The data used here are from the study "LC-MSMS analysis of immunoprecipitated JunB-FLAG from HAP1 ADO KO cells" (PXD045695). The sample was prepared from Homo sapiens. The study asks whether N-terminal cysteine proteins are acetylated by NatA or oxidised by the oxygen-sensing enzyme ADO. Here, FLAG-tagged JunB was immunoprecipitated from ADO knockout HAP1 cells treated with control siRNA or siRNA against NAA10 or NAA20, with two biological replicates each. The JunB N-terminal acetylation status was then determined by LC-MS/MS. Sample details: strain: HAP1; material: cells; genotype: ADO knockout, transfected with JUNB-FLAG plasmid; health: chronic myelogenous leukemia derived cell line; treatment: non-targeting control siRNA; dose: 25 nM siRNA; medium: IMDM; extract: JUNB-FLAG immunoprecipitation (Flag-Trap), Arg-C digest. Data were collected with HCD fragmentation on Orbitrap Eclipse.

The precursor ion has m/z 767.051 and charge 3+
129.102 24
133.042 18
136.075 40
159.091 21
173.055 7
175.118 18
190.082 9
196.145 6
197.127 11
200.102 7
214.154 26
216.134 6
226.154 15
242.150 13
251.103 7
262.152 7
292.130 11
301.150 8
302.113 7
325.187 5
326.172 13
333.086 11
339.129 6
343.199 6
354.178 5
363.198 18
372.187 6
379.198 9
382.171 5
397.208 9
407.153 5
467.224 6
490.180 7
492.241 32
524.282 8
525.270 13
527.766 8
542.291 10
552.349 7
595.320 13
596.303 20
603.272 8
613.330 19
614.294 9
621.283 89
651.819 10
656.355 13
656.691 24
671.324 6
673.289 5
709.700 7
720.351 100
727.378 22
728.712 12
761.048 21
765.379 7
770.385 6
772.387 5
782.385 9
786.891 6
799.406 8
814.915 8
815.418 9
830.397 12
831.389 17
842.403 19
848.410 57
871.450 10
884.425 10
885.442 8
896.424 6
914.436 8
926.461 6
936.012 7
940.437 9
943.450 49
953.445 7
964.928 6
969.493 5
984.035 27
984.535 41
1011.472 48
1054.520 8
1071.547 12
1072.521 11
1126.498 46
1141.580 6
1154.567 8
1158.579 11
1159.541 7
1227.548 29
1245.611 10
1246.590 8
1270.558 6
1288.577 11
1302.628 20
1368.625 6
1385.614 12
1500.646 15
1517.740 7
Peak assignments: 175.118 y1 +R, 467.224 y3 +YE, 614.294 y4 +F, 727.378 y5 +L, 842.403 y6 +D, 943.450 y7 +T, 1071.547 y8 +K, 1158.579 y9 +S, 1245.611 y10 +S, 1302.628 y11 +G, 651.819 y11^2, 765.379 y13^2 +NL, 814.915 y14^2 +V, 871.450 y15^2 +I, 984.035 y17^2 +PK, 656.355 y17^3, 709.700 y18^3 +C(+57.02), 728.712 y19^3 +G, 173.055 b2 +DG, 333.086 b3 +C(+57.02), 671.324 b6 +PKI, 770.385 b7 +V, 884.425 b8 +N, 1054.520 b10 +LG, 527.766 b10^2, 1141.580 b11 +S, 786.891 b15^2, 761.048 precursor-18^3, 372.187 internal NLGS, 552.349 internal PKIVN, 133.042 Imm-C(cam), 136.075 Imm-Y, 656.691 y17^3 13C, 815.418 y14^2 13C, 984.535 y17^2 13C
Match: DGC(+57.02)PKIVNLGSSKTDLFYER
Certainty: 99%
Next best: none close
Molecular formula: C100H159N27O33S | Bond coverage: 17 of 19 | Protein's organism: Homo sapiens | Precursor neutral mass: 2298.131 Da | Order not fixed by the main ion series: P4-K5, Y18-E19
Probable co-eluting peptide: QITAQAWDGTTDYQVEETSR/3 at m/z 767.02, with 242.150 b2, 262.152 y2, 343.199 b3, 363.198 y3, 492.241 y4, 542.291 b5, 613.330 b6, 621.283 y5, 720.351 y6, 799.406 b7, 848.410 y7, 914.436 b8, 1011.472 y8, 1126.498 y9, 1227.548 y10, 1288.577 b12, 1385.614 y12, 1500.646 y13